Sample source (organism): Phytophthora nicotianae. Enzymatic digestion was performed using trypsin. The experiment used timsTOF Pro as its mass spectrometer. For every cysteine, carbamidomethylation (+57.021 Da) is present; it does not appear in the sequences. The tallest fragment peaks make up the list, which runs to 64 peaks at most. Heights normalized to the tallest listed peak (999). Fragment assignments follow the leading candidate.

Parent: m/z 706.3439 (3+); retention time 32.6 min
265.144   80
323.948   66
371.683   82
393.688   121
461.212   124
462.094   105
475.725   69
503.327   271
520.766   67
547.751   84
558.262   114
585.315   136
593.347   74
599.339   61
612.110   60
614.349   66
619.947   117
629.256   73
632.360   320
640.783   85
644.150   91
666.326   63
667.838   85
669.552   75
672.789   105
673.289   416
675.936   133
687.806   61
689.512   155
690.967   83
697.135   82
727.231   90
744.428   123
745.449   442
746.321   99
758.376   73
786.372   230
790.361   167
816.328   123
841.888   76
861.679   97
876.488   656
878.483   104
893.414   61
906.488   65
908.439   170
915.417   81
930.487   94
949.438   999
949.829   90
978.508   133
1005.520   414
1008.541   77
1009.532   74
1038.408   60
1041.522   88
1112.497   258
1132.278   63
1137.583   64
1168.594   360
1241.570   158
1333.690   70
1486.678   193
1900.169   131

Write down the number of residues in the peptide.
It has 18 residues.

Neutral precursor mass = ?
The m/z less the proton mass (1.00728), all multiplied by 3, is 2116.010 Da.

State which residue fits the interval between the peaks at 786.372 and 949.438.
With a residue mass of 163.063, tyrosine (Y) matches the gap of 163.066.

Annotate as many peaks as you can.
393.688 -> b(7)²⁺, 503.327 -> y(5), 547.751 -> b(9)-H2O²⁺, 558.262 -> b(5), 614.349 -> y(6)-H2O, 632.360 -> y(6), 666.326 -> y(11)²⁺, 673.289 -> b(6), 745.449 -> y(7), 758.376 -> a(7), 786.372 -> b(7), 876.488 -> y(8), 949.438 -> b(8), 1005.520 -> y(9), 1112.497 -> b(9), 1168.594 -> y(10)

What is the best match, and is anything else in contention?
1) TREGNDLYYEMIESGVIK, probability 99%

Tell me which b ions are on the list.
b5, b6, b7, b8 and b9.

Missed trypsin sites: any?
Uncut after R2; total 1.

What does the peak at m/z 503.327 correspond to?
The ion observed at m/z 503.327 is y(5). It represents the last 5 residues (SGVIK), charge 1+.

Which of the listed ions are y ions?
y5, y6, y7, y8, y9, y10 and y11.